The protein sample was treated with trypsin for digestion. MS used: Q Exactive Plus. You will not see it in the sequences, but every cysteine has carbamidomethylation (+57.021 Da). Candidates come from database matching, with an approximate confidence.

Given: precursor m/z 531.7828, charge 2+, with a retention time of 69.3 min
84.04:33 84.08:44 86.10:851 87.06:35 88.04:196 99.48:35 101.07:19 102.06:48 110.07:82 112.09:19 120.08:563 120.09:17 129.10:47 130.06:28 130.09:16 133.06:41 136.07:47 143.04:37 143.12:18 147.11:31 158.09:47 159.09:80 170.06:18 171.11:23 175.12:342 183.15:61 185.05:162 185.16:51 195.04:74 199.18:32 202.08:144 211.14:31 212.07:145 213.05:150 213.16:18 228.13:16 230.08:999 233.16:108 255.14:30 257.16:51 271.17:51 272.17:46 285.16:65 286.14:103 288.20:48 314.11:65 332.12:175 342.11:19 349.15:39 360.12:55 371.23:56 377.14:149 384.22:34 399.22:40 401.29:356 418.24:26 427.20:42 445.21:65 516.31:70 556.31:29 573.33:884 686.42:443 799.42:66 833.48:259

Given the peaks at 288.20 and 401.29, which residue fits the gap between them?
Taking the difference yields 113.09, in agreement with leucine or isoleucine (L/I), residue mass 113.08.

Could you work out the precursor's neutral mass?
Result 1061.551 Da; calc: (m/z − 1.00728) × 2.

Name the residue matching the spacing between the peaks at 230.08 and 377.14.
The spacing comes out at 147.06. That corresponds to phenylalanine (F), residue mass 147.07.

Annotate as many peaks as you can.
86.10 (imm(L/I)); 87.06 (imm(N)); 88.04 (a1); 112.09 (imm(R-NH3)); 120.08 (imm(F)); 143.12 (int(LG-CO)); 158.09 (y1-NH3); 171.11 (int(LG)); 175.12 (y1); 202.08 (a2); 212.07 (b2-H2O); 213.05 (b2-NH3); 230.08 (b2); 271.17 (y2-NH3); 286.14 (int(LGD)); 288.20 (y2); 349.15 (a3); 360.12 (b3-NH3); 377.14 (b3); 399.22 (int(LGDL)); 401.29 (y3); 516.31 (y4); 556.31 (y5-NH3); 573.33 (y5); 686.42 (y6); 833.48 (y7)

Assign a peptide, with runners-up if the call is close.
* DNFLGDLIR, 99%

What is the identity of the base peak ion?
m/z 230.08 corresponds to b2, i.e. the first 2 residues (DN), charge 1+.

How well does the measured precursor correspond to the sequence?
Error in ppm: +0.5 (calculated m/z 531.7826).

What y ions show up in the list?
y1, y2, y3, y4, y5, y6 and y7.